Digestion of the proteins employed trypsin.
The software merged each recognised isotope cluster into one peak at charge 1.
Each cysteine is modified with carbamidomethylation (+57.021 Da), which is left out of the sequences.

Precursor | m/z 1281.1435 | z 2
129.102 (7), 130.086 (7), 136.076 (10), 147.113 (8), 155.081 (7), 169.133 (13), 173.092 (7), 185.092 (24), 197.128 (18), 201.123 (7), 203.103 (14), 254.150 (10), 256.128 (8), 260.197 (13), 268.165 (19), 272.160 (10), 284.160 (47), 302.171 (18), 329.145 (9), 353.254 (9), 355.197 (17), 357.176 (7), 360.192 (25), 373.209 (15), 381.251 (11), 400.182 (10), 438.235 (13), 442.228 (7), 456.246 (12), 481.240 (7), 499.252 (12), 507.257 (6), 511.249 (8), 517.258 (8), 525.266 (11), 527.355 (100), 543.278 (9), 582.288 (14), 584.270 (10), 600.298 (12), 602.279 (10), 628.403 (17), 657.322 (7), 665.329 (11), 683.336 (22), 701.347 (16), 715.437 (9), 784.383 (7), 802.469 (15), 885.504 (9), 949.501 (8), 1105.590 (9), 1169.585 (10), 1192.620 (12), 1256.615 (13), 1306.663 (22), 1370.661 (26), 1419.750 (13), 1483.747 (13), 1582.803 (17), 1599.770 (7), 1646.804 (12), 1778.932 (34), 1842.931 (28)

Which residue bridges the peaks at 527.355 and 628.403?
The gap is 101.048, which matches threonine (T), residue mass 101.048.

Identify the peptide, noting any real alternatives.
TTVATSGTPVYINSGYM[Oxidation]SSTPGLLK (0.99)

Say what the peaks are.
129.102 y1-H2O+ | 130.086 y1-NH3+ | 136.076 immonium Y | 147.113 y1+ | 155.081 PG internal | 169.133 PV-CO internal | 173.092 AT internal | 185.092 b2-H2O+ | 197.128 PV internal | 201.123 TV internal | 203.103 b2+ | 254.150 TVA-H2O internal | 256.128 GTP internal | 260.197 y2+ | 268.165 PGL internal | 272.160 TVA internal | 284.160 b3-H2O+ | 302.171 b3+ | 355.197 b4-H2O+ | 360.192 PVY internal | 373.209 b4+ | 381.251 PGLL internal | 456.246 b5-H2O+ | 527.355 y5+ | 543.278 b6-H2O+ | 600.298 b7-H2O+ | 628.403 y6+ | 701.347 b8-H2O+ | 715.437 y7+ | 802.469 y8+ | 885.504 y9-CH4SO+ | 949.501 y9+ | 1105.590 y11-CH4SO+ | 1169.585 y11+ | 1192.620 y12-CH4SO+ | 1256.615 y12+ | 1306.663 y13-CH4SO+ | 1370.661 y13+ | 1419.750 y14-CH4SO+ | 1483.747 y14+ | 1582.803 y15-CH4SO+ | 1646.804 y15+ | 1778.932 y17-CH4SO+ | 1842.931 y17+

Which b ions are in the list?
b2, b3 and b4.

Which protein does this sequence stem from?
Uncharacterized protein LOC118266903 isoform X1 (LOC118266903, A0A9R0D0X5, Spodoptera frugiperda), residues 26 to 50; number of other genes with the same peptide: 1.

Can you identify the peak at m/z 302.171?
For m/z 302.171, the assignment is b3+: the first 3 residues (TTV), charge 1+.

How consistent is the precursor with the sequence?
The error is -0.2 ppm, given a calculated m/z of 1281.1438.